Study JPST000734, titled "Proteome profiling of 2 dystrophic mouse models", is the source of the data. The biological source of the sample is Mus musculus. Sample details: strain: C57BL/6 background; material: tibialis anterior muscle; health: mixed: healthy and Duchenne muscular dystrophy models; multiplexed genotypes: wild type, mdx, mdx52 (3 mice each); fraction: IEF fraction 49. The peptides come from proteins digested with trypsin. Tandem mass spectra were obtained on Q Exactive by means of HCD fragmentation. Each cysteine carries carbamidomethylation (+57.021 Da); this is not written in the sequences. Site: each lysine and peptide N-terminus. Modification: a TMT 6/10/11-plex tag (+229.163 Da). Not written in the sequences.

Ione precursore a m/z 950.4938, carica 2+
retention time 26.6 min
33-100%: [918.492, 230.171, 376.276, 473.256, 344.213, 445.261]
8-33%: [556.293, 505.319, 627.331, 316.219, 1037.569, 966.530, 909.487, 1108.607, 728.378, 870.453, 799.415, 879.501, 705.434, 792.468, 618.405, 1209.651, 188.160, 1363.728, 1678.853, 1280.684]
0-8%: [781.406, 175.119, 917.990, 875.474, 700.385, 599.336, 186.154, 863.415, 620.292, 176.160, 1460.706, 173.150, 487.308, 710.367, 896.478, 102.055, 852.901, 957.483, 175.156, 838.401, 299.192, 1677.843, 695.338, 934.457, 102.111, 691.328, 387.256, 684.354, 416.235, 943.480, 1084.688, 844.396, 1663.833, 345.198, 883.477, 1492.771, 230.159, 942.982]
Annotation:
- 376.28: y1
- 505.32: y2
- 618.41: y3
- 705.43: y4
- 792.47: y5
- 879.50: y6
- 966.53: y7
- 1037.57: y8
- 1108.61: y9
- 1209.65: y10
- 1280.68: y11
- 344.21: b1
- 473.26: b2
- 620.29: b3
- 691.33: b4
- 863.42: b6
- 934.46: b7
- 487.31: y2-H2O
- 1363.73: y12-CH4SO
- 1492.77: y13-CH4SO
- 556.29: b3-CH4SO
- 627.33: b4-CH4SO
- 728.38: b5-CH4SO
- 799.42: b6-CH4SO
- 870.45: b7-CH4SO
- 957.48: b8-CH4SO
- 1460.71: b13-CH4SO
- 316.22: a1
- 445.26: a2
- 918.49: p-CH4SO++
- 102.06: imm E
- 230.17: cleaved tag
Hits: {"NEM[+15.9949]ATAASSSSLEK": "near certain"}
Modified residues: oxidation on M3; Formula: C72[13C]8H136N18[15N]2O30S; Calculated monoisotopic mass: 1898.9661 Da; Error: +3.7 ppm; Intensity explained: 81%; Cleavages seen: 13 of 13; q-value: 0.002; Observed mass: 1898.973 Da; Order not shown by the fragments: none